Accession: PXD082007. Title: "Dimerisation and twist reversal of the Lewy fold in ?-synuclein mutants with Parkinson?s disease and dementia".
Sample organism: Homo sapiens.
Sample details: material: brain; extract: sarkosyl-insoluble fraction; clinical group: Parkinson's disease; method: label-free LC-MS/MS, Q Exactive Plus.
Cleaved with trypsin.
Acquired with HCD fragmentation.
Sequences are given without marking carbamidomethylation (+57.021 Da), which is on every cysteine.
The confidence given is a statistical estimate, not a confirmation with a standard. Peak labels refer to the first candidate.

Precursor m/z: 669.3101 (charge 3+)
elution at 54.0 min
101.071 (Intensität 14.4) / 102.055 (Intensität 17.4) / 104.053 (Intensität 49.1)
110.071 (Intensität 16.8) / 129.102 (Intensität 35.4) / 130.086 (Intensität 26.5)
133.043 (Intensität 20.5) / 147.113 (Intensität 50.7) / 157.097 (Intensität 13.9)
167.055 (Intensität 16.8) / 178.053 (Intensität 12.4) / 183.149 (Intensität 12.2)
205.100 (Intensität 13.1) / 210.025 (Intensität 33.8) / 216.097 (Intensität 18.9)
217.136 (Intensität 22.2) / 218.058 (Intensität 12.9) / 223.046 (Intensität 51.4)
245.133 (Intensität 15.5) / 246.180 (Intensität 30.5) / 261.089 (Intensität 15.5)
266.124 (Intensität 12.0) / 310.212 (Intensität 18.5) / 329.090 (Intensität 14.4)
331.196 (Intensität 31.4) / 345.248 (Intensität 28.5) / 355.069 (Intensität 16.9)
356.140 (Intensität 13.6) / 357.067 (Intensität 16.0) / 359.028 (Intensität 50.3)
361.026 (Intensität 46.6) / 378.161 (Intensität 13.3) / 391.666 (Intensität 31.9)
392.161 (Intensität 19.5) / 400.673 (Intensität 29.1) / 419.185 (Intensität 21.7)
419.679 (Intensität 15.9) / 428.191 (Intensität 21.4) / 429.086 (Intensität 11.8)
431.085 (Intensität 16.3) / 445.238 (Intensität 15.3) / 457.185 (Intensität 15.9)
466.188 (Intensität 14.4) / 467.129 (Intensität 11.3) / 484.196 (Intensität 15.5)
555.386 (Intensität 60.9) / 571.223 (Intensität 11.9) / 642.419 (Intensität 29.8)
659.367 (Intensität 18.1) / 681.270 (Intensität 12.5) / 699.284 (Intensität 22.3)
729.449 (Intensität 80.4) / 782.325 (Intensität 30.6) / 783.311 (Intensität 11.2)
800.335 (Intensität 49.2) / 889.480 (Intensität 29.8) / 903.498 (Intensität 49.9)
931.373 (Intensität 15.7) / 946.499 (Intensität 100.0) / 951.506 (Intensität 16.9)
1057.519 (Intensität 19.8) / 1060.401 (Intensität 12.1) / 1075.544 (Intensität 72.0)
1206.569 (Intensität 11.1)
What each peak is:
147.113 → y1 +K
246.180 → y2 +V
345.248 → y3 +V
555.386 → y5 +PI
642.419 → y6 +S
729.449 → y7 +S
889.480 → y8 +C
445.238 → y8²⁺
946.499 → y9 +G
1075.544 → y10 +E
1206.569 → y11 +M
356.140 → b3 +AM(+15.99)H
484.196 → b4 +Q
571.223 → b5 +S
699.284 → b6 +Q
800.335 → b7 +T
400.673 → b7²⁺
931.373 → b8 +M
466.188 → b8²⁺
129.102 → y1-H2O
130.086 → y1-NH3
1057.519 → y10-H2O
681.270 → b6-H2O
782.325 → b7-H2O
783.311 → b7-NH3
391.666 → b7-H2O²⁺
392.161 → b7-NH3²⁺
457.185 → b8-H2O²⁺
216.097 → internal QS
218.058 → internal GC
261.089 → internal ME
266.124 → internal HQ
310.212 → internal PIV
101.071 → immonium Q
102.055 → immonium E
104.053 → immonium M
110.071 → immonium H
133.043 → immonium C(cam)
Best match: AM(+15.99)HQSQTMEGCSSPIVVK [high]
Chemical formula: C81H136N24O29S3 | Mass error: +0.9 ppm | Explained intensity: 65% | Cleavages seen: 14 of 17 | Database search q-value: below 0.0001